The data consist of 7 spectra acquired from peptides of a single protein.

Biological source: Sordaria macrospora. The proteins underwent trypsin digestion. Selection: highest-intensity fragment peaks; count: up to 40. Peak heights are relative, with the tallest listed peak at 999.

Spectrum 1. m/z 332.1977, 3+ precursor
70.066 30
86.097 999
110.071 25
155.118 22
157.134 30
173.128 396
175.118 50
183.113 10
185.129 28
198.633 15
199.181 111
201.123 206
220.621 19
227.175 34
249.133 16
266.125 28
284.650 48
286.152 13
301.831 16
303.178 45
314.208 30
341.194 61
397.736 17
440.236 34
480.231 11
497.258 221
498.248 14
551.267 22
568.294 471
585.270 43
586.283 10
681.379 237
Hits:
1. LSLLAGHQR (99%)
Fragment ions: imm L/I 86.097, imm H 110.071, internal-LA-CO 157.134, a2 173.128, y1 175.118, b2-H2O 183.113, internal-LA 185.129, internal-LL-CO 199.181, b2 201.123, y3++ 220.621, internal-LL 227.175, y4++ 249.133, internal-HQ 266.125, y5++ 284.650, y2-NH3 286.152, y2 303.178, b3 314.208, y6++ 341.194, y7++ 397.736, y3 440.236, y4-NH3 480.231, y4 497.258, y5-NH3 551.267, y5 568.294, y6 681.379

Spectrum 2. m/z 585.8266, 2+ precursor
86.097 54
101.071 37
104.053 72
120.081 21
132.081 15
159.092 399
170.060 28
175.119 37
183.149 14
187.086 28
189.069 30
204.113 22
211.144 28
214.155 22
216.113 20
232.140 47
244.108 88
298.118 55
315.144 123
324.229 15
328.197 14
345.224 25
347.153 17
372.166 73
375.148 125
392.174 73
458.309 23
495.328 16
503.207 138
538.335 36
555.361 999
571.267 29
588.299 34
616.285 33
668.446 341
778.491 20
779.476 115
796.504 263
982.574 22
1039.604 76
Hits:
1. MGWQIPLLGR (99%)
Fragment ions: imm L/I 86.097, imm Q 101.071, imm M 104.053, imm W 159.092, y1 175.119, internal-IP-CO 183.149, b2 189.069, internal-IP 211.144, internal-GW-CO 216.113, y2 232.140, internal-GW 244.108, internal-WQ 315.144, internal-IPL 324.229, y3-NH3 328.197, y3 345.224, a3 347.153, internal-GWQ 372.166, b3 375.148, y4 458.309, b4 503.207, y5-NH3 538.335, y5 555.361, a5 588.299, b5 616.285, y6 668.446, y7-NH3 779.476, y7 796.504, y8 982.574, y9 1039.604

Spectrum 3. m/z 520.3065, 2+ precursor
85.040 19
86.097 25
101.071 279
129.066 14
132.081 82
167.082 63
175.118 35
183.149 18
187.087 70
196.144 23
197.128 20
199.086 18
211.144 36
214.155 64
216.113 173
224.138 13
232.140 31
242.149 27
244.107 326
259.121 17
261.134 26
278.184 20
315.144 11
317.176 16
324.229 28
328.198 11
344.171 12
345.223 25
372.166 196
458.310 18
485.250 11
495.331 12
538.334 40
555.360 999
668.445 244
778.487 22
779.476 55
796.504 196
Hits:
1. GWQIPLLGR (99%)
Fragment ions: imm L/I 86.097, imm Q 101.071, y1 175.118, internal-IP-CO 183.149, internal-IP 211.144, internal-QI-CO 214.155, a2 216.113, y2 232.140, internal-QI 242.149, b2 244.107, y5++ 278.184, internal-WQ 315.144, internal-IPL 324.229, y3-NH3 328.198, a3 344.171, y3 345.223, b3 372.166, y4 458.310, b4 485.250, y5-NH3 538.334, y5 555.360, y6 668.445, y7-NH3 779.476, y7 796.504

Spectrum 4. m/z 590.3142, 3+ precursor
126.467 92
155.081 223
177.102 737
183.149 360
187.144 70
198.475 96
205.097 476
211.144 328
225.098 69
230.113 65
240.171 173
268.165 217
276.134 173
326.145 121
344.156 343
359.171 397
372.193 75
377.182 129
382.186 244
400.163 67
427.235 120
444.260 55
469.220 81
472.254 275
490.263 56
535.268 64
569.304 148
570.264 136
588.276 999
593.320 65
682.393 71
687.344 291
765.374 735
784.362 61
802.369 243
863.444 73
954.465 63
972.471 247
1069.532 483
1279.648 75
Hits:
1. GFATIPLPGIDVPFHST (99%)
Fragment ions: internal-PG 155.081, a2 177.102, internal-IP-CO 183.149, b2 205.097, internal-IP 211.144, internal-HS 225.098, internal-LPG 268.165, b3 276.134, y3-H2O 326.145, y3 344.156, b4-H2O 359.171, b4 377.182, internal-PFH 382.186, internal-PFHS 469.220, b5-H2O 472.254, b5 490.263, y10++ 535.268, b6-H2O 569.304, y5-H2O 570.264, y5 588.276, b7-H2O 682.393, y6 687.344, y7-H2O 784.362, y7 802.369, y9-H2O 954.465, y9 972.471, y10 1069.532, y12 1279.648

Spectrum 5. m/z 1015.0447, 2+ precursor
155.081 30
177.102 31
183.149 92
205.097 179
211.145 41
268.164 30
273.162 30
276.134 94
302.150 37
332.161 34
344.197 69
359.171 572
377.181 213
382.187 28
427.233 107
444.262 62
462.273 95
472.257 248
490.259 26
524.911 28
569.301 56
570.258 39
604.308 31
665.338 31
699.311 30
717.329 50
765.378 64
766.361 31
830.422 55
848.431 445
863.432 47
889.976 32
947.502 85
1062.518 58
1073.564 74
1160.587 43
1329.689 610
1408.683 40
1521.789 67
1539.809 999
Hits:
1. GFATIPLPGIDVPFHSTFL (99%)
Fragment ions: internal-PG 155.081, a2 177.102, internal-IP-CO 183.149, b2 205.097, internal-IP 211.145, internal-LPG 268.164, b3 276.134, internal-VPF 344.197, b4-H2O 359.171, b4 377.181, internal-PFH 382.187, a5 462.273, b5-H2O 472.257, b5 490.259, b6-H2O 569.301, y5 604.308, y12++ 665.338, internal-PFHSTF 717.329, y7-H2O 830.422, y7 848.431, y8 947.502, y9 1062.518, y12 1329.689, y14-H2O 1521.789, y14 1539.809

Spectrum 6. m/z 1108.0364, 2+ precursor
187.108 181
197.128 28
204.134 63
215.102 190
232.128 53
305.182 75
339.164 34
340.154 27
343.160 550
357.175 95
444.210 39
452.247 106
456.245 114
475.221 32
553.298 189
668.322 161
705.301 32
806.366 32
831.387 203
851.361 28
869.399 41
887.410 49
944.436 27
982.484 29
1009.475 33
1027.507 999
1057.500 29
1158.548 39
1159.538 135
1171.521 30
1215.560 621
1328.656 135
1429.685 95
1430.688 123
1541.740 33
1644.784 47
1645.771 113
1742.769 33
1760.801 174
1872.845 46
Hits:
1. DVQIDSQTLGMPVYN(deam)TFTGK (99%)
Fragment ions: a2 187.108, internal-PV 197.128, y2 204.134, b2 215.102, y3 305.182, b3 343.160, internal-QID 357.175, internal-QIDS 444.210, y4 452.247, b4 456.245, internal-PVYN(deam) 475.221, y5 553.298, y6 668.322, y7 831.387, b8-H2O 869.399, b8 887.410, b9-H2O 982.484, y9 1027.507, y10 1158.548, b11-NH3 1171.521, y11 1215.560, y12 1328.656, y13 1429.685, y13 M+1 1430.688, y15 1644.784

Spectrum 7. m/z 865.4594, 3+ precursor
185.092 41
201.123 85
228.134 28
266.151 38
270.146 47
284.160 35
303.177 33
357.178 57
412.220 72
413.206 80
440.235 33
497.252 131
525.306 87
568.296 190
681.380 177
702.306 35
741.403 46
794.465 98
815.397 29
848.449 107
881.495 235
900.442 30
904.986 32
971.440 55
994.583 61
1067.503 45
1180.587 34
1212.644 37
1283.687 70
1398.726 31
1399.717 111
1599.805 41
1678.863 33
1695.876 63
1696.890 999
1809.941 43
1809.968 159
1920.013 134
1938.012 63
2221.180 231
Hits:
1. LSSSPSVQLPSLDAW(diox)LSLLAGHQR (90%)
Fragment ions: internal-SP 185.092, b2 201.123, internal-VQ 228.134, internal-PSV-H2O 266.151, b3-H2O 270.146, internal-PSV 284.160, y2 303.177, b4-H2O 357.178, internal-PSVQ 412.220, internal-PSLD 413.206, y3 440.235, y4 497.252, internal-PSVQL 525.306, y5 568.296, y6 681.380, internal-PSLDAW(diox) 702.306, y7 794.465, y15++ 848.449, y8 881.495, y16++ 904.986, y9 994.583, y10 1212.644, y11 1283.687, y12 1398.726, y15-NH3 1678.863, y15 1695.876, y17-NH3 1920.013

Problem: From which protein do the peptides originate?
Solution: Fatty acid synthase subunit beta (SMACR_00840, A0A8S8ZKQ6).